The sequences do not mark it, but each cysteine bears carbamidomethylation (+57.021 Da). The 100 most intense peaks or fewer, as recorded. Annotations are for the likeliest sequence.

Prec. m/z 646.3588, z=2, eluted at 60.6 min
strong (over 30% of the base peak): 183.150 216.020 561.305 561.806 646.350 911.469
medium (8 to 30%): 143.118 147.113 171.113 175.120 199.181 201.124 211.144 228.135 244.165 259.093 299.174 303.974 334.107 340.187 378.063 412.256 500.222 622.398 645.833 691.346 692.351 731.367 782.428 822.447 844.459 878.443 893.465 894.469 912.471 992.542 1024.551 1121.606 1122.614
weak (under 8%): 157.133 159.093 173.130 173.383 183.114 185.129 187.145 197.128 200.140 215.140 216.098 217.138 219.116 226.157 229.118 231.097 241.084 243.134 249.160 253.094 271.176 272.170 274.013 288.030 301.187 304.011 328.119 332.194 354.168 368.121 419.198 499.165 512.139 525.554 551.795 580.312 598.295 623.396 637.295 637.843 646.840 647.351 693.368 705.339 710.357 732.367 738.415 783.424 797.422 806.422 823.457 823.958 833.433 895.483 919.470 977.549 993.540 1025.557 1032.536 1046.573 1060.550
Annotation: 147.113: y1; 244.165: y2; 412.256: y4; 622.398: y6; 782.428: y7; 911.469: y8; 1024.551: y9; 1121.606: y10; 561.305: y10++; 171.113: b2; 226.157: y2-H2O; 893.465: y8-H2O; 143.118: a2; 637.843: prec-NH3++; 340.187: PLE internal; 500.222: PLEC internal; 710.357: PLECPL internal; 561.806: y10++ M+1; 623.396: y6 M+1; 783.424: y7 M+1; 894.469: y8-H2O M+1; 912.471: y8 M+1; 1025.557: y9 M+1; 1122.614: y10 M+1
First choice: AVPLECPLPAPK
Est. probability: 0.99
Modifications: only the fixed ones
Molecular formula: C59H98N14O16S
Calculated monoisotopic mass: 1290.7006 Da
Error: +1.9 ppm
Explained intensity: 41%
From protein: A-kinase anchoring protein 1 (AKAP1, E1BMU6)
Residues: 131-142
Precursor neutral mass: 1290.703 Da

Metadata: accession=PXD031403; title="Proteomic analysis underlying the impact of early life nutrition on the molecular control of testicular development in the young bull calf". This sample is of Bos taurus origin. Sample conditions: material: testes parenchyma. Proteins were proteolysed with trypsin. Fragmentation: HCD; instrument: Q Exactive.